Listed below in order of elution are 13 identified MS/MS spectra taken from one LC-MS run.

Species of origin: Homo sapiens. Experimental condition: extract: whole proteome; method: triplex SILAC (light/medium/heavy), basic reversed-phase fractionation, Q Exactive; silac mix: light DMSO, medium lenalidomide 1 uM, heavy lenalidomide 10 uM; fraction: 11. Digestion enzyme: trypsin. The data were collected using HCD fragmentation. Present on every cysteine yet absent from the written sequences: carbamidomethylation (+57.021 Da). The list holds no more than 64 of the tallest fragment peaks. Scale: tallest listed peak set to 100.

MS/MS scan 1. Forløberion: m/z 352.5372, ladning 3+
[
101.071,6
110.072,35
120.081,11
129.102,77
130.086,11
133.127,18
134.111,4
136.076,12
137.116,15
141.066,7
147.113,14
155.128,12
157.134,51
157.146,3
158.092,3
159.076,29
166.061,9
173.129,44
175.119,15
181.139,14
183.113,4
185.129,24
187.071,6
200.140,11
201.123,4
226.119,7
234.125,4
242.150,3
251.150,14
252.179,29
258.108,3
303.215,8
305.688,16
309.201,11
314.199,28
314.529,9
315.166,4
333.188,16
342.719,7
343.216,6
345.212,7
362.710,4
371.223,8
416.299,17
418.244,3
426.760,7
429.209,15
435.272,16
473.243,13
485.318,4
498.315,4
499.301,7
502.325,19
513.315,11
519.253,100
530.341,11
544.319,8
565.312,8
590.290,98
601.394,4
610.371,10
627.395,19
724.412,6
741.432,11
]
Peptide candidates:
1. DAKNPNLRK (99%)
Interpreted peaks: {"147.11": "y1", "303.22": "y2", "416.30": "y3", "530.34": "y4", "627.40": "y5", "314.20": "y5²⁺", "741.43": "y6", "371.22": "y6²⁺", "435.27": "y7²⁺", "187.07": "b2", "315.17": "b3", "429.21": "b4", "129.10": "y1-H2O", "130.09": "y1-NH3", "200.14": "y3-NH3²⁺", "513.32": "y4-NH3", "610.37": "y5-NH3", "305.69": "y5-NH3²⁺", "724.41": "y6-NH3", "362.71": "y6-NH3²⁺", "426.76": "y7-NH3²⁺", "159.08": "a2"}

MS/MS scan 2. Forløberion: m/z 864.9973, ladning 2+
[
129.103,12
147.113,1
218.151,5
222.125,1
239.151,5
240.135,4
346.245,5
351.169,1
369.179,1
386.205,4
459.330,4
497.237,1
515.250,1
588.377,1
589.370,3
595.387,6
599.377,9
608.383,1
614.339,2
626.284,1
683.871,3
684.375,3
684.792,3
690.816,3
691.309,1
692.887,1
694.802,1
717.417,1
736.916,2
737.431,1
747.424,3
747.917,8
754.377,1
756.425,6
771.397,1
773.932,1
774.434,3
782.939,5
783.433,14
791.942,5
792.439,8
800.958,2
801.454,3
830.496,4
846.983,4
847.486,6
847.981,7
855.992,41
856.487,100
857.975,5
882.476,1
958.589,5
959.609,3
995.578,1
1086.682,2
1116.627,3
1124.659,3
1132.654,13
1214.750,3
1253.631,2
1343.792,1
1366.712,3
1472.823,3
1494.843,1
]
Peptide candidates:
1. QKEEQKKLEELKAK (99%)
Interpreted peaks: {"147.11": "y1", "218.15": "y2", "346.25": "y3", "459.33": "y4", "588.38": "y5", "717.42": "y6", "830.50": "y7", "958.59": "y8", "1086.68": "y9", "1214.75": "y10", "1343.79": "y11", "1472.82": "y12", "736.92": "y12²⁺", "800.96": "y13²⁺", "386.21": "b3", "515.25": "b4", "771.40": "b6", "756.43": "b12²⁺", "791.94": "b13²⁺", "129.10": "y1-H2O", "792.44": "y13-NH3²⁺", "239.15": "b2-H2O", "240.14": "b2-NH3", "369.18": "b3-NH3", "497.24": "b4-H2O", "626.28": "b5-NH3", "754.38": "b6-NH3", "882.48": "b7-NH3", "1253.63": "b10-NH3", "1366.71": "b11-NH3", "683.87": "b11-NH3²⁺", "1494.84": "b12-NH3", "747.42": "b12-H2O²⁺", "747.92": "b12-NH3²⁺", "782.94": "b13-H2O²⁺", "783.43": "b13-NH3²⁺", "855.99": "parent-H2O²⁺", "856.49": "parent-NH3²⁺", "684.38": "b11-NH3²⁺ iso1", "801.45": "y13²⁺ iso1"}

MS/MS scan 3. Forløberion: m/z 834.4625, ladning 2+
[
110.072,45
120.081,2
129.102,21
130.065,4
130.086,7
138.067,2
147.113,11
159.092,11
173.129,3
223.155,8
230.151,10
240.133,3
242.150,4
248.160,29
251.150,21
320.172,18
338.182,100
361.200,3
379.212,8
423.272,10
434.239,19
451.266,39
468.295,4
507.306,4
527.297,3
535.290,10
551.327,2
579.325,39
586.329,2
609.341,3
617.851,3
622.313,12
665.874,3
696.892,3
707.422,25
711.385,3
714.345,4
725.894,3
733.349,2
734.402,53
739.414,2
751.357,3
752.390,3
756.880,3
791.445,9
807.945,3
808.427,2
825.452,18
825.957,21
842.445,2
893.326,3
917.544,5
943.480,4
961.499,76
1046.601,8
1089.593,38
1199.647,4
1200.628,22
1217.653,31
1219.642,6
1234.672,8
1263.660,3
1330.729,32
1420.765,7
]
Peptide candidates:
1. SLHLQKPLESTWTK (99%)
Interpreted peaks: {"147.11": "y1", "248.16": "y2", "434.24": "y3", "535.29": "y4", "622.31": "y5", "751.36": "y6", "961.50": "y8", "1089.59": "y9", "1217.65": "y10", "1330.73": "y11", "665.87": "y11²⁺", "734.40": "y12²⁺", "338.18": "b3", "451.27": "b4", "579.33": "b5", "707.42": "b6", "917.54": "b8", "1046.60": "b9", "1234.67": "b11", "617.85": "b11²⁺", "1420.77": "b12", "129.10": "y1-H2O", "130.09": "y1-NH3", "230.15": "y2-H2O", "733.35": "y6-H2O", "943.48": "y8-H2O", "1199.65": "y10-H2O", "1200.63": "y10-NH3", "725.89": "y12-NH3²⁺", "320.17": "b3-H2O", "173.13": "a2", "423.27": "a4", "551.33": "a5", "825.45": "parent-H2O²⁺", "825.96": "parent-NH3²⁺", "223.16": "int(LH-CO)", "242.15": "int(LQ)", "251.15": "int(LH)", "379.21": "int(HLQ)", "507.31": "int(HLQK)", "714.35": "int(PLESTW)", "110.07": "imm H", "159.09": "imm W"}

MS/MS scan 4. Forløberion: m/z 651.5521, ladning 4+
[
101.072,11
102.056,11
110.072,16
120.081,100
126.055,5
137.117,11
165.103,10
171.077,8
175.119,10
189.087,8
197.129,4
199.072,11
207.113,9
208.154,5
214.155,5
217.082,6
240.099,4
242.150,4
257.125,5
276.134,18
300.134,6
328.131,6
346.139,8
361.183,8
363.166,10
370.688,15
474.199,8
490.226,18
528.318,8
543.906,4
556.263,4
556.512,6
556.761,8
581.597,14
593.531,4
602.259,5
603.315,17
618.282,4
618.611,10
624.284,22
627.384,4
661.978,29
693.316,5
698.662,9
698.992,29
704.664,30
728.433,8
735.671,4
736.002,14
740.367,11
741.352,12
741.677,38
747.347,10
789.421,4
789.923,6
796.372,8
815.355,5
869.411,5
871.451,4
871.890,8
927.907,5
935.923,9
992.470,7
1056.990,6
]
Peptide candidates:
1. ESFQQLQLERDECAEHIEGER (99%)
Interpreted peaks: {"175.12": "y1", "361.18": "y3", "490.23": "y4", "603.32": "y5", "740.37": "y6", "370.69": "y6²⁺", "869.41": "y7", "815.36": "y13²⁺", "543.91": "y13³⁺", "871.89": "y14²⁺", "581.60": "y14³⁺", "935.92": "y15²⁺", "624.28": "y15³⁺", "992.47": "y16²⁺", "661.98": "y16³⁺", "704.66": "y17³⁺", "747.35": "y18³⁺", "796.37": "y19³⁺", "217.08": "b2", "199.07": "b2-H2O", "346.14": "b3-H2O", "474.20": "b4-H2O", "602.26": "b5-H2O", "102.06": "a1", "189.09": "a2", "214.16": "int(QL-CO)", "242.15": "int(QL)", "257.13": "int(QQ)", "276.13": "int(FQ)", "363.17": "int(SFQ)", "101.07": "imm Q", "110.07": "imm H", "120.08": "imm F"}

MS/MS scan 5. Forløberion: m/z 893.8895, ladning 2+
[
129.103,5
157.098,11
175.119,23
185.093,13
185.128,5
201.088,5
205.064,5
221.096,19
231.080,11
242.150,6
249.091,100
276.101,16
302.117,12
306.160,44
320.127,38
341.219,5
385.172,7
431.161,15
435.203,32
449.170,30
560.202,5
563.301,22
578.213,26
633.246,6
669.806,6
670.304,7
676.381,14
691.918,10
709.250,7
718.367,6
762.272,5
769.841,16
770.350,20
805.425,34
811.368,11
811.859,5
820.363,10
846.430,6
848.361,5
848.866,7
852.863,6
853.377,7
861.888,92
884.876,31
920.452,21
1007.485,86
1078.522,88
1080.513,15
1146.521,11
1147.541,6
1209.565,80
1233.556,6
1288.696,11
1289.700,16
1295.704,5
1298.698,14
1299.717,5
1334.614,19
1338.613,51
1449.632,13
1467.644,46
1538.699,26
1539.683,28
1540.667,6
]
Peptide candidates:
1. M[Oxidation]TAEEMASDELKEMR (99%)
Interpreted peaks: {"175.12": "y1", "306.16": "y2", "435.20": "y3", "563.30": "y4", "676.38": "y5", "805.43": "y6", "920.45": "y7", "1007.49": "y8", "1078.52": "y9", "1209.57": "y10", "1338.61": "y11", "669.81": "y11²⁺", "1467.64": "y12", "1538.70": "y13", "769.84": "y13²⁺", "820.36": "y14²⁺", "249.09": "b2", "320.13": "b3", "449.17": "b4", "578.21": "b5", "709.25": "b6", "1449.63": "y12-H2O", "811.37": "y14-H2O²⁺", "811.86": "y14-NH3²⁺", "185.09": "b2-CH4SO", "231.08": "b2-H2O", "302.12": "b3-H2O", "385.17": "b4-CH4SO", "431.16": "b4-H2O", "560.20": "b5-H2O", "221.10": "a2", "861.89": "parent-CH4SO²⁺", "884.88": "parent-H2O²⁺", "201.09": "int(AE)", "670.30": "y11²⁺ iso1"}

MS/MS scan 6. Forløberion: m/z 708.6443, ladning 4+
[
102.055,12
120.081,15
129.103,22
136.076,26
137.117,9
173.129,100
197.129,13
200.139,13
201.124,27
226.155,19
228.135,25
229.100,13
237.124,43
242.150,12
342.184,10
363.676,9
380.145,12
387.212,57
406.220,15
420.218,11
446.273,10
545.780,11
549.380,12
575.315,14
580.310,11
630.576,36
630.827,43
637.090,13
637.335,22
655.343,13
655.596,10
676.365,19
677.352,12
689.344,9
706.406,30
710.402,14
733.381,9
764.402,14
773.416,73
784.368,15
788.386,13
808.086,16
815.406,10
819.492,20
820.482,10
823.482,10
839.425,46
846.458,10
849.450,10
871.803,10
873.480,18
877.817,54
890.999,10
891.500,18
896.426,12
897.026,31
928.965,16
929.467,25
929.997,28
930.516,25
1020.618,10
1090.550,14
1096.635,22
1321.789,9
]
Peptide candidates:
1. SIPN[Deamidated]GKGSSPLPTATTPKPLIPTEASIR (90%)
Interpreted peaks: {"446.27": "y4", "575.32": "y5", "676.37": "y6", "773.42": "y7", "387.21": "y7²⁺", "1096.64": "y10", "1321.79": "y12", "877.82": "y26³⁺", "201.12": "b2", "655.34": "b7", "580.31": "b6-H2O", "637.34": "b7-H2O", "173.13": "a2", "549.38": "int(PKPLI)", "102.06": "imm E"}

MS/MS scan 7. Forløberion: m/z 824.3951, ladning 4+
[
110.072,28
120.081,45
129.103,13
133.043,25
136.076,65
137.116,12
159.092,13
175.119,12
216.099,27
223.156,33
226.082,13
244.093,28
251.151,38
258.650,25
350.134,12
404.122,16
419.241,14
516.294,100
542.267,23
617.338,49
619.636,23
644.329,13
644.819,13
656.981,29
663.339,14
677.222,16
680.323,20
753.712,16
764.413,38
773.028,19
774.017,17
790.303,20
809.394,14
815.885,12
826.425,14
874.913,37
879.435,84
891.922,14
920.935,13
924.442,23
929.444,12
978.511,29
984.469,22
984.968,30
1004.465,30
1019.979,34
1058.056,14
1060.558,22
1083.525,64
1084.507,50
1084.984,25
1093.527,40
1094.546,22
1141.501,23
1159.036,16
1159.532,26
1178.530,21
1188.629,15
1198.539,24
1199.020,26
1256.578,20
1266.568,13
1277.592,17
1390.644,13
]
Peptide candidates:
1. HITGSYKVTYHPDGPEGQAYDVDFTPPFR (90%)
Interpreted peaks: {"175.12": "y1", "419.24": "y3", "516.29": "y4", "258.65": "y4²⁺", "617.34": "y5", "764.41": "y6", "879.44": "y7", "978.51": "y8", "1093.53": "y9", "1256.58": "y10", "1004.47": "y18²⁺", "251.15": "b2", "644.33": "b11²⁺", "891.92": "b16²⁺", "984.47": "b18²⁺", "1019.98": "b19²⁺", "680.32": "b19³⁺", "1159.04": "b21²⁺", "773.03": "b21³⁺", "223.16": "a2", "350.13": "int(AYD)", "110.07": "imm H", "120.08": "imm F", "136.08": "imm Y", "984.97": "b18²⁺ iso1", "1159.53": "b21²⁺ iso1"}
Likely also present: NECSGEILNNCCVMEYHQATGTLSAHFR, charge 4, m/z 825.36; its peaks: b2 244.09, b3 404.12, b6 677.22, b7 790.30, y10 1060.56

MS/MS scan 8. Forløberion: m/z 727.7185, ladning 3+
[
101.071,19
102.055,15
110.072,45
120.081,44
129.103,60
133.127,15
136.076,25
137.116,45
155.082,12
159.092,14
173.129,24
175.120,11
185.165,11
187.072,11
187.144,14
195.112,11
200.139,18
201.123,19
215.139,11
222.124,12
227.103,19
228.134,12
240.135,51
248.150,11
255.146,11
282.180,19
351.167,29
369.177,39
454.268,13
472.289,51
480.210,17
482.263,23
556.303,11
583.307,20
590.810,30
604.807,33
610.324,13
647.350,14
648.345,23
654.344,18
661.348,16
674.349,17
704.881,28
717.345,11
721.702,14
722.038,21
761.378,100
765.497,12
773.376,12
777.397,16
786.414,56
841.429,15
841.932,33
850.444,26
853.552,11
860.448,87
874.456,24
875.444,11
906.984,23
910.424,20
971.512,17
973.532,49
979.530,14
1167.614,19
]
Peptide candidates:
1. [Gln->pyro-Glu]-QKELQYLQGHLVSSDLSPR (99%)
Interpreted peaks: {"175.12": "y1", "472.29": "y4", "674.35": "y6", "761.38": "y7", "860.45": "y8", "973.53": "y9", "1167.61": "y11", "648.35": "y12²⁺", "704.88": "y13²⁺", "786.41": "y14²⁺", "850.44": "y15²⁺", "906.98": "y16²⁺", "971.51": "y17²⁺", "240.14": "b2", "369.18": "b3", "482.26": "b4", "610.32": "b5", "604.81": "b10²⁺", "661.35": "b11²⁺", "255.15": "y2-NH3", "228.13": "y4-NH3²⁺", "841.93": "y15-NH3²⁺", "222.12": "b2-H2O", "351.17": "b3-H2O", "454.27": "a4", "722.04": "parent-NH3³⁺", "173.13": "int(LS-CO)", "201.12": "int(LS)", "101.07": "imm Q", "102.06": "imm E", "110.07": "imm H", "136.08": "imm Y"}

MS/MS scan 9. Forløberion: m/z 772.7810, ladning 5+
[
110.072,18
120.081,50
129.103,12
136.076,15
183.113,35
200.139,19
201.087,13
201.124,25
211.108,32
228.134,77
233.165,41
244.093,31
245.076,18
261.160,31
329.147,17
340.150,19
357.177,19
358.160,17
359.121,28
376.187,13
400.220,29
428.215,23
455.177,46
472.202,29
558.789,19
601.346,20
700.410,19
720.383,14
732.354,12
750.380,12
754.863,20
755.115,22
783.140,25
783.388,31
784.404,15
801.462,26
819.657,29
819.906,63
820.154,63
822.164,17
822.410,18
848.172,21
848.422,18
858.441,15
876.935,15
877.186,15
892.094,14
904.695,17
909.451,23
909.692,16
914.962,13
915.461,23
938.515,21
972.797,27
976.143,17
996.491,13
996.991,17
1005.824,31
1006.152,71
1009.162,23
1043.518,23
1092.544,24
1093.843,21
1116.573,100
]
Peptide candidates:
1. LNEDIFIVDQHATDEKYNFEMLQQHTVLQGQR (99%)
Interpreted peaks: {"601.35": "y5", "700.41": "y6", "801.46": "y7", "938.52": "y8", "784.40": "y13²⁺", "914.96": "y15²⁺", "996.49": "y16²⁺", "750.38": "y18³⁺", "822.41": "y20³⁺", "972.80": "y24³⁺", "1005.82": "y25³⁺", "1043.52": "y26³⁺", "1092.54": "y27³⁺", "228.13": "b2", "357.18": "b3", "472.20": "b4", "732.35": "b6", "211.11": "b2-NH3", "340.15": "b3-NH3", "455.18": "b4-NH3", "200.14": "a2", "358.16": "int(EDI)", "359.12": "int(NED)", "376.19": "int(DIF)", "110.07": "imm H", "120.08": "imm F", "136.08": "imm Y", "915.46": "y15²⁺ iso1", "996.99": "y16²⁺ iso1", "1006.15": "y25³⁺ iso1"}

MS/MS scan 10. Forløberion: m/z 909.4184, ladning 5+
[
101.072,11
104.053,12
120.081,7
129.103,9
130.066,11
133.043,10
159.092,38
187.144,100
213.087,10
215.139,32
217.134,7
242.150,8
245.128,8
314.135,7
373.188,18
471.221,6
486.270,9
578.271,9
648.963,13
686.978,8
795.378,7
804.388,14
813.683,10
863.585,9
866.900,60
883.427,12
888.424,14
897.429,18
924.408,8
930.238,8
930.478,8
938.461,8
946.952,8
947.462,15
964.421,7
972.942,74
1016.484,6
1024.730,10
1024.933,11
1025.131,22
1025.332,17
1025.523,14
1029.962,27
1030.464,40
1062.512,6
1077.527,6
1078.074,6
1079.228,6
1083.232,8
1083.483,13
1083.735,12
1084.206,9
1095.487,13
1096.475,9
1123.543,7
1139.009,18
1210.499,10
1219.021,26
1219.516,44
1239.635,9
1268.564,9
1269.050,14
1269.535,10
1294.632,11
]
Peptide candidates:
1. TLPFQLSSVEKDYPDTWVCSMNPDPEQDRCEASEQKQK (90%)
Interpreted peaks: {"866.90": "y14²⁺", "578.27": "y14³⁺", "924.41": "y15²⁺", "972.94": "y16²⁺", "648.96": "y16³⁺", "1029.96": "y17²⁺", "686.98": "y17³⁺", "1095.49": "y18²⁺", "1139.01": "y19²⁺", "1219.02": "y20²⁺", "215.14": "b2", "129.10": "y1-H2O", "964.42": "y16-NH3²⁺", "1210.50": "y20-NH3²⁺", "187.14": "a2", "213.09": "int(PD)", "217.13": "int(PF-CO)", "242.15": "int(QL)", "245.13": "int(PF)", "314.14": "int(PDT)", "373.19": "int(PFQ)", "486.27": "int(LPFQ)", "101.07": "imm Q", "104.05": "imm M", "120.08": "imm F", "133.04": "imm C(cam)", "159.09": "imm W", "1030.46": "y17²⁺ iso1", "1219.52": "y20²⁺ iso1"}

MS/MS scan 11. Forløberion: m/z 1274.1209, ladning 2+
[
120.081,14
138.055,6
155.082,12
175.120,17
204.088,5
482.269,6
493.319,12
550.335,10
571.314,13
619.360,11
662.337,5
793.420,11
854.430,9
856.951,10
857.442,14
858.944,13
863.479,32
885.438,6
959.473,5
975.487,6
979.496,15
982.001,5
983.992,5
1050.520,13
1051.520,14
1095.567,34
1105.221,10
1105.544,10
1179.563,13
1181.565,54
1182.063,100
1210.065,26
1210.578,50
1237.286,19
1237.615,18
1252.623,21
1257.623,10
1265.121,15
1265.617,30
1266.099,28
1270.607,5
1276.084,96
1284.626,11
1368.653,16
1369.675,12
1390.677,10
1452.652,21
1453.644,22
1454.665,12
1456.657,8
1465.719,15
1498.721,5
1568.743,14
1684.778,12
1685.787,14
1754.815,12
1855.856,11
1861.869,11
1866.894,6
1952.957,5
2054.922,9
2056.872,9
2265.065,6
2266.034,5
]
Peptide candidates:
1. KGPPLGGGEGEAESADTMPFVMLTR (99%)
Interpreted peaks: {"175.12": "y1", "619.36": "y5", "863.48": "y7", "1095.57": "y9", "1210.58": "y10", "1368.65": "y12", "1568.74": "y14", "1754.82": "y16", "2054.92": "y20", "2265.07": "y22", "1181.57": "y23²⁺", "1210.07": "y24²⁺", "493.32": "b5", "550.34": "b6", "793.42": "b9", "979.50": "b11", "1050.52": "b12", "1179.56": "b13", "1452.65": "b16", "1684.78": "b18", "1265.12": "parent-H2O²⁺", "1265.62": "parent-NH3²⁺", "155.08": "int(GP)", "120.08": "imm F", "1051.52": "b12 iso1", "1182.06": "y23²⁺ iso1", "1453.64": "b16 iso1", "1685.79": "b18 iso1"}

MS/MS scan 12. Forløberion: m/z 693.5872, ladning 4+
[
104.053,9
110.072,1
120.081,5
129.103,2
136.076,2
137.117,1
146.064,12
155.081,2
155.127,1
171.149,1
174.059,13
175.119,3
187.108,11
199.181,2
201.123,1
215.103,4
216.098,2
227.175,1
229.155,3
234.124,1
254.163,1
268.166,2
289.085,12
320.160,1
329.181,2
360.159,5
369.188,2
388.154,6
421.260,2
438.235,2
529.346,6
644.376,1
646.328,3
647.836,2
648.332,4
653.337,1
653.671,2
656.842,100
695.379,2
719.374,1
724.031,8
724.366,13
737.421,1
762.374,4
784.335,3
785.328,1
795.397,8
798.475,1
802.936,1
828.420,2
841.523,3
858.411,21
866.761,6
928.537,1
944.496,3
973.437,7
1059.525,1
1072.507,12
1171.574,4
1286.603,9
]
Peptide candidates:
1. [Acetyl]-MDVVDPDIFNRDPRDHYDLLQR (99%)
Interpreted peaks: {"175.12": "y1", "529.35": "y4", "644.38": "y5", "944.50": "y7", "1059.53": "y8", "656.84": "y10²⁺", "438.24": "y10³⁺", "653.34": "y15³⁺", "724.03": "y17³⁺", "762.37": "y18³⁺", "795.40": "y19³⁺", "828.42": "y20³⁺", "866.76": "y21³⁺", "174.06": "b1", "289.09": "b2", "388.15": "b3", "647.84": "y10-H2O²⁺", "648.33": "y10-NH3²⁺", "146.06": "a1", "360.16": "a3", "187.11": "int(DV-CO)", "199.18": "int(LL-CO)", "215.10": "int(DV)", "227.18": "int(LL)", "254.16": "int(PR)", "369.19": "int(RDP)", "784.34": "int(PRDHYD)", "104.05": "imm M", "110.07": "imm H", "120.08": "imm F", "136.08": "imm Y", "653.67": "y15³⁺ iso1", "724.37": "y17³⁺ iso1"}

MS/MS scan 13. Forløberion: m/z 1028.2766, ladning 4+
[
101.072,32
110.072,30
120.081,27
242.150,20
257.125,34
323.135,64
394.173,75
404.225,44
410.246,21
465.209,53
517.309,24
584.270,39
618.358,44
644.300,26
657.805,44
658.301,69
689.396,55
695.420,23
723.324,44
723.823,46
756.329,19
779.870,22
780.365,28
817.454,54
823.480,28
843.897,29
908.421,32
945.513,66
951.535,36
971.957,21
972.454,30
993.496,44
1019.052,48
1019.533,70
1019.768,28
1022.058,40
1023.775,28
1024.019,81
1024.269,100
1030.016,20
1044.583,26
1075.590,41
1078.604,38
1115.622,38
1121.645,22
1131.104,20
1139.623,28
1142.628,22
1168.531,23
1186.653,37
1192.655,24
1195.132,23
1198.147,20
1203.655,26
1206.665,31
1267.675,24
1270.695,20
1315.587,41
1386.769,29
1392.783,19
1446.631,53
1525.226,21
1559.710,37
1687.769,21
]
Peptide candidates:
1. QPNAAQYFHQFMLQQQLSNAQLHSLAAVQQATIAASR (90%)
Interpreted peaks: {"404.23": "y4", "517.31": "y5", "618.36": "y6", "689.40": "y7", "817.45": "y8", "945.51": "y9", "1044.58": "y10", "1115.62": "y11", "1186.65": "y12", "1386.77": "y14", "1019.05": "y20²⁺", "1075.59": "y21²⁺", "1139.62": "y22²⁺", "1203.66": "y23²⁺", "1267.68": "y24²⁺", "1131.10": "y22-NH3²⁺", "1195.13": "y23-NH3²⁺", "323.14": "b3-NH3", "394.17": "b4-NH3", "465.21": "b5-NH3", "756.33": "b7-NH3", "1168.53": "b10-NH3", "584.27": "b10-H2O²⁺", "1315.59": "b11-NH3", "657.81": "b11-H2O²⁺", "658.30": "b11-NH3²⁺", "1446.63": "b12-NH3", "723.32": "b12-H2O²⁺", "723.82": "b12-NH3²⁺", "1559.71": "b13-NH3", "779.87": "b13-H2O²⁺", "780.37": "b13-NH3²⁺", "1687.77": "b14-NH3", "843.90": "b14-H2O²⁺", "908.42": "b15-NH3²⁺", "971.96": "b16-H2O²⁺", "972.45": "b16-NH3²⁺", "1525.23": "b27-NH3²⁺", "101.07": "a1", "1023.78": "parent-H2O⁴⁺", "1024.02": "parent-NH3⁴⁺", "242.15": "int(LQ)", "257.13": "int(QQ)", "110.07": "imm H", "120.08": "imm F", "1024.27": "parent-NH3⁴⁺ iso1"}